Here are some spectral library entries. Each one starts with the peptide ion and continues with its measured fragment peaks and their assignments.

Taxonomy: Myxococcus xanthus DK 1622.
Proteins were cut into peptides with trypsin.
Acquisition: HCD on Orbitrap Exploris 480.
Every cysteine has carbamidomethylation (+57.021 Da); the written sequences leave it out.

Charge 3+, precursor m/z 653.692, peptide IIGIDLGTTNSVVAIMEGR
BEGIN PEAKS
- [284.197, 13] b3
- [286.141, 9] int. GID
- [361.185, 13] y3
- [424.195, 6]
- [456.253, 6]
- [473.348, 13]
- [492.225, 40] y4
- [493.222, 7]
- [512.309, 5] b5
- [518.284, 31]
- [518.786, 32]
- [534.290, 13]
- [534.799, 9]
- [543.299, 7]
- [555.353, 18]
- [572.340, 14]
- [579.797, 7] y11-H2O 2+
- [588.351, 6]
- [605.308, 43] y5
- [635.354, 6]
- [636.363, 9]
- [676.345, 83] y6
- [697.374, 7]
- [775.412, 100] y7
- [847.381, 12]
- [848.397, 6]
- [859.414, 7]
- [874.482, 15] y8
- [875.470, 10]
- [895.577, 8]
- [934.413, 6]
- [952.396, 8]
- [961.518, 8] y9
- [1035.556, 10]
- [1036.570, 14]
- [1067.585, 18] b11-H2O
- [1085.584, 14] b11
- [1086.571, 7]
- [1184.672, 9] b12
- [1334.689, 6] y13
END PEAKS
Posterior probability: 99%

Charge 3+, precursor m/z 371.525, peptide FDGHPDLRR
BEGIN PEAKS
- [253.167, 2]
- [261.156, 2]
- [263.103, 2] b2
- [266.999, 7]
- [268.979, 4]
- [281.052, 3]
- [283.051, 2]
- [285.010, 59]
- [288.204, 2]
- [292.104, 2]
- [299.061, 4]
- [301.061, 5]
- [301.130, 6]
- [310.115, 5] int. DGH
- [328.696, 19] y5 2+
- [339.039, 2]
- [348.188, 9]
- [354.156, 33]
- [355.013, 2]
- [355.070, 100]
- [397.225, 3] y6 2+
- [407.170, 2] int. DGHP
- [411.178, 2]
- [425.736, 44] y7 2+
- [429.190, 4] a4
- [444.304, 4] y3
- [457.185, 3] b4
- [461.276, 5]
- [474.245, 5] y8-H2O 2+
- [474.738, 6] y8-NH3 2+
- [477.222, 3]
- [483.249, 39] y8 2+
- [522.198, 2]
- [541.220, 6]
- [590.309, 2]
- [638.374, 3] y5-H2O
- [639.357, 8] y5-NH3
- [654.307, 3]
- [656.384, 9] y5
- [669.269, 4] b6
END PEAKS
Posterior probability: 99%